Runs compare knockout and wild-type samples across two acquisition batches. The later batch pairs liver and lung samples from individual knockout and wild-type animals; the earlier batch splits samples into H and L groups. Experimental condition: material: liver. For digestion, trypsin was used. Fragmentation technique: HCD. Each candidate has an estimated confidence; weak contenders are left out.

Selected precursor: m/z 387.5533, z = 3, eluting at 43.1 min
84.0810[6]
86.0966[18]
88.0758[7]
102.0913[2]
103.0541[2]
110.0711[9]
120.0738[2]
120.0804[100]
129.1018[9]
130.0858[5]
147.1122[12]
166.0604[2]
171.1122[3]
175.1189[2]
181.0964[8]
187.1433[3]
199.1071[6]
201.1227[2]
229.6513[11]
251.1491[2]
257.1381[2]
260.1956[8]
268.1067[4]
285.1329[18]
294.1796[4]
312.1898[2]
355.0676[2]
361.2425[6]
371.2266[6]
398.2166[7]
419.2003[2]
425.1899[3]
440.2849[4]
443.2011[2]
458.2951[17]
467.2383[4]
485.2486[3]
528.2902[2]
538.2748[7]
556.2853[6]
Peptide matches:
1. FHISAFPTLK (99%)
Modified residues: none
Elemental formula: C57H85N13O13
Calculated mass: 1159.6390 Da
Precursor mass error: -0.8 ppm
Cleavages seen: 8 of 9
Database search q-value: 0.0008
Neutral mass: 1159.638 Da
Peaks accounted for:
120.08	Imm-F
285.13	b2
86.10	Imm-L/I
458.30	y4
147.11	y1
229.65	y4++
129.10	y1-H2O
110.07	Imm-H
181.10	internal PT-H2O
260.20	y2
398.22	b3
538.27	b5-H2O
361.24	y3
84.08	Imm-K-NH3
556.29	b5
199.11	internal PT
130.09	y1-NH3
467.24	b4-H2O
294.18	y5-H2O++
440.28	y4-H2O
171.11	internal PT-CO
485.25	b4
257.14	a2
251.15	internal HI
528.29	a5
201.12	internal IS
312.19	internal PTL